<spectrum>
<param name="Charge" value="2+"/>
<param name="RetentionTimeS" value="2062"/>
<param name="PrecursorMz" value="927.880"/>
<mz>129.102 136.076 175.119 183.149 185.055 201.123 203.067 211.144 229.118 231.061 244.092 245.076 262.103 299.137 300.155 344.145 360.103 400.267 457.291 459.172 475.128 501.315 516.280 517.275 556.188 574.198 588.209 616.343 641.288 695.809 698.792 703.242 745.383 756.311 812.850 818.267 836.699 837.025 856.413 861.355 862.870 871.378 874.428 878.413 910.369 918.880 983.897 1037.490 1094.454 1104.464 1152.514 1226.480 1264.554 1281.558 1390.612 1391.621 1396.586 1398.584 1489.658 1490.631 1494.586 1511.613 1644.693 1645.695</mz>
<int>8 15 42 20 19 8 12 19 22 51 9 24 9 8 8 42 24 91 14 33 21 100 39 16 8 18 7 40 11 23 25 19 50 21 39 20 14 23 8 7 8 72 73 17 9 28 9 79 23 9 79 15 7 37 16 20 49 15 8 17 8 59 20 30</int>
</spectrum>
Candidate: DDLDDEDYEEDTPKR, secure
Molecular formula: C75H111N19O36; Calculated monoisotopic mass: 1853.7439 Da; Observed mass: 1853.745 Da; Stretches of unproven order: P13-K14
Fragment annotation: 175.12: y1 +R; 400.27: y3 +PK; 501.32: y4 +T; 616.34: y5 +D; 745.38: y6 +E; 874.43: y7 +E; 1037.49: y8 +Y; 1152.51: y9 +D; 1281.56: y10 +E; 641.29: y10 2+; 1396.59: y11 +D; 698.79: y11 2+; 1511.61: y12 +D; 756.31: y12 2+; 812.85: y13 2+ +L; 231.06: b2 +DD; 344.15: b3 +L; 459.17: b4 +D; 574.20: b5 +D; 703.24: b6 +E; 818.27: b7 +D; 856.41: y7-H2O; 1494.59: y12-NH3; 861.36: y14-H2O 2+; 556.19: b5-H2O; 203.07: a2; 918.88: precursor-H2O 2+; 201.12: int DL-CO; 229.12: int DL; 245.08: int DE; 360.10: int DDE; 475.13: int DDED; 136.08: imm Y

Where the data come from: Sample from Homo sapiens. Sample details: material: peripheral blood mononuclear cell nuclear extract; treatment: none (nuclear proteome); extract: nuclear extract, FASP digest; method: label-free, SAX fractionation; fraction: SAX pH 3. Spectra were acquired by HCD fragmentation.